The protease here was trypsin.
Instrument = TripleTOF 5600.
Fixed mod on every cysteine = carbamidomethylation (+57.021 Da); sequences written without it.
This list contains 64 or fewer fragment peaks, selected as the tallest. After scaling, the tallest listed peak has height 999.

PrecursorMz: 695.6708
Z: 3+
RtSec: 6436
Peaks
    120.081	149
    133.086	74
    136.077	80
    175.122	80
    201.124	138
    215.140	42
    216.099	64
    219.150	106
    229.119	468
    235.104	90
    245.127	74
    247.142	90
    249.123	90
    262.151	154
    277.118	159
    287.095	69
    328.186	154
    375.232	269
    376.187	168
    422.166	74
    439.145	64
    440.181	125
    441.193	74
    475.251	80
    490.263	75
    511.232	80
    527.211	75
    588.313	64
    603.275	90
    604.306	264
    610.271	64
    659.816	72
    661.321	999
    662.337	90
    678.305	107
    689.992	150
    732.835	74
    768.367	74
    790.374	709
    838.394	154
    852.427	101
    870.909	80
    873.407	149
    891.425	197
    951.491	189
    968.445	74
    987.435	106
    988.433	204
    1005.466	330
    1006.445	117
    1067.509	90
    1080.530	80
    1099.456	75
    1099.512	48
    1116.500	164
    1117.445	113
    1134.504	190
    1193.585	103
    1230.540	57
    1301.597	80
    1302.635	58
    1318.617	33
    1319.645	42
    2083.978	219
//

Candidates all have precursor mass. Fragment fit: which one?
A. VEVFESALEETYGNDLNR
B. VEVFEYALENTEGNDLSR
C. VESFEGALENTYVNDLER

Answer: B

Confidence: 90%
Annotated peaks:
y6 661.321
y7 790.374
b2 229.119
y9 1005.466
y3 375.232
b5 604.306
y9-NH3 988.433
y8 891.425
y10 1134.504
b8 951.491
internal EVF 376.187
y10-H2O 1116.500
internal FE 277.118
b7 838.394
y2 262.151
b3 328.186
parent-NH3 3+ 689.992
imm(F) 120.081
y8-H2O 873.407
a2 201.124
internal FEY 440.181
y9-H2O 987.435
internal FE-CO 249.123
y1 175.122
imm(Y) 136.077
b4 475.251
b9 1080.530
y12-NH3 1301.597
y4 490.263
y2-NH3 245.127
y13-NH3 2+ 732.835
y12 2+ 659.816
internal NT 216.099
y11-NH3 1230.540
y12 1318.617